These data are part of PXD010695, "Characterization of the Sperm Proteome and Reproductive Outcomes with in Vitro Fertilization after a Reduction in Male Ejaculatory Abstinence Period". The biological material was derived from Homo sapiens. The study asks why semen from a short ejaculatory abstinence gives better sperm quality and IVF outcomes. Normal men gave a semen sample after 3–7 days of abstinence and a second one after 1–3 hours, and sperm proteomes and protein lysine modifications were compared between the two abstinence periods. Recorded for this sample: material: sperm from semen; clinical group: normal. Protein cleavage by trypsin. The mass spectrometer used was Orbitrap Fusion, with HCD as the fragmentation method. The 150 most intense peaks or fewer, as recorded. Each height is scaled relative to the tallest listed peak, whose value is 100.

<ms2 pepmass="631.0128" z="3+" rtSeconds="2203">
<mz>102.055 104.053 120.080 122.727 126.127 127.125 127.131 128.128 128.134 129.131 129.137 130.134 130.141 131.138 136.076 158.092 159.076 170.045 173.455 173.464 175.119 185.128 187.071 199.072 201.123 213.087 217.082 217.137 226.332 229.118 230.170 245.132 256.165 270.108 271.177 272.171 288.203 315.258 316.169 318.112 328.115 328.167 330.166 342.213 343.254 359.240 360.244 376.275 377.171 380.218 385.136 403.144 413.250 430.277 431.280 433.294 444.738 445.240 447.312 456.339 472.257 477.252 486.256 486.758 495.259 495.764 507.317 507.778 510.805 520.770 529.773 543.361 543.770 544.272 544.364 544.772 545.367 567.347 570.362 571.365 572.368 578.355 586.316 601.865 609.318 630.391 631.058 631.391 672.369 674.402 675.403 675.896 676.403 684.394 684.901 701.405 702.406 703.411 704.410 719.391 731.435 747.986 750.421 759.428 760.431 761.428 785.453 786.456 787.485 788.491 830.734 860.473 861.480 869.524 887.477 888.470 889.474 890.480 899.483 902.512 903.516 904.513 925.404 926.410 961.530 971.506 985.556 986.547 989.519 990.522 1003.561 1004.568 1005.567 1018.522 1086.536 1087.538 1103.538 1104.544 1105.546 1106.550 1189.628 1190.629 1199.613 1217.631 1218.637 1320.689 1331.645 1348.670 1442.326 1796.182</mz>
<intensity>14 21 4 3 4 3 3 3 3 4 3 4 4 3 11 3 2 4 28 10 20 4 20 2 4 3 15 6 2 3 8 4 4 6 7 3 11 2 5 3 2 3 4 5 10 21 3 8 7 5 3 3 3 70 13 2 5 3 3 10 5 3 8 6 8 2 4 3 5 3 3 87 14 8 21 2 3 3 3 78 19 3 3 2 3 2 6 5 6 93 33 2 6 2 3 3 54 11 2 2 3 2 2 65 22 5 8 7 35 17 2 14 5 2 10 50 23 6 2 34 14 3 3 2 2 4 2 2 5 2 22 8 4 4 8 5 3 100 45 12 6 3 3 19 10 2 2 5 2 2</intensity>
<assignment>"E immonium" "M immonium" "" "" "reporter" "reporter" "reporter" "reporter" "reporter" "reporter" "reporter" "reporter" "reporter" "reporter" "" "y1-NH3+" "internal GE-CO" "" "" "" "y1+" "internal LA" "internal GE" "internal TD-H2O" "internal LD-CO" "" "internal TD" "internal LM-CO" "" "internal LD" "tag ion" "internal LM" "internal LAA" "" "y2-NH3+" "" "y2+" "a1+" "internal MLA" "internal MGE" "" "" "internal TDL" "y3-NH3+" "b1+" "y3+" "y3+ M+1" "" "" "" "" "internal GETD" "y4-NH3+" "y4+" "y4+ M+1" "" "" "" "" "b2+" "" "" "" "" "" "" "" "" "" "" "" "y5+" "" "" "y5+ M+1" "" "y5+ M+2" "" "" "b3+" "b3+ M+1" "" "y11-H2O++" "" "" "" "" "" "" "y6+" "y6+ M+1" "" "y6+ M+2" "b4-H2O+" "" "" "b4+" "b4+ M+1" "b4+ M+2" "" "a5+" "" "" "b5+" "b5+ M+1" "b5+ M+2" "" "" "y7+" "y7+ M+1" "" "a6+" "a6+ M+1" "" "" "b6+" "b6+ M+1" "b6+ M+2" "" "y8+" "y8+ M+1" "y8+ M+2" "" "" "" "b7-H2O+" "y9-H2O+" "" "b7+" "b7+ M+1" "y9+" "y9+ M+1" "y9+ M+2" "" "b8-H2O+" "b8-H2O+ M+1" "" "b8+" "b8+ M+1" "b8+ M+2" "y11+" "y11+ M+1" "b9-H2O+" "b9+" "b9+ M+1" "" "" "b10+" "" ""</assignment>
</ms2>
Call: (tmt)-LLDMGETDLMLAALR
Certainty: confident
Also possible: none found
Molecular formula: C79[13C]4H144N19[15N]O25S2 | Calculated monoisotopic mass: 1890.0157 Da | Error: +0.4 ppm | Protein match: Protein unc-45 homolog A (UNC45A, Q9H3U1) | Position in protein: 203-217 | Neutral mass: 1890.017 Da